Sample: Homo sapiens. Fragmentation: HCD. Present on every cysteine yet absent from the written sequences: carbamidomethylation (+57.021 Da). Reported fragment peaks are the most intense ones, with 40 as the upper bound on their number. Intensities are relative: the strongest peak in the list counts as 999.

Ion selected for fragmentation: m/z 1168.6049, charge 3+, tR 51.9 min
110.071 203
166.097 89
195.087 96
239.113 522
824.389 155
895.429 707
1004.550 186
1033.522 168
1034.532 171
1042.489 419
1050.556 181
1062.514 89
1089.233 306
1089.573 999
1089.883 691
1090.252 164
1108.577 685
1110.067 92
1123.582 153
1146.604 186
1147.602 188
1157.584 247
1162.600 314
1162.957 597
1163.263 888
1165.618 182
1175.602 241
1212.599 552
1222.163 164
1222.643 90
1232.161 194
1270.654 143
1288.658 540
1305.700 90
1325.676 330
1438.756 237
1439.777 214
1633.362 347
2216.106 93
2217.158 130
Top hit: HTPGGQNQEILLPGGITSHQLLGLFPSTSYNAR - 0.90
Mods: none; Formula: C155H243N45O48; Monoisotopic mass: 3502.7957 Da; Error: -0.8 ppm; Explained intensity: 62%; Backbone bonds with an ion: 9 of 32; Source protein: Tenascin-X (TNXB, P22105); Residues: 3968-4000; Species: Homo sapiens; Precursor neutral mass: 3502.793 Da; Order taken from the database: H1-T2, P3-I10, P13-Q20, G23-L24, P26-R33
Identified fragments:
110.071 → H immonium
239.113 → b2
895.429 → y8
1033.522 → b20++
1042.489 → y9
1062.514 → b10
1089.233 → y31+++
1089.573 → y31+++ isotope
1108.577 → y21++
1146.604 → b22++
1157.584 → b11-H2O
1162.600 → precursor-H2O+++
1175.602 → b11
1212.599 → y11
1222.643 → b24-H2O++
1270.654 → b12-H2O
1288.658 → b12
1325.676 → y12
1438.756 → y13
1633.362 → y31++
2216.106 → y21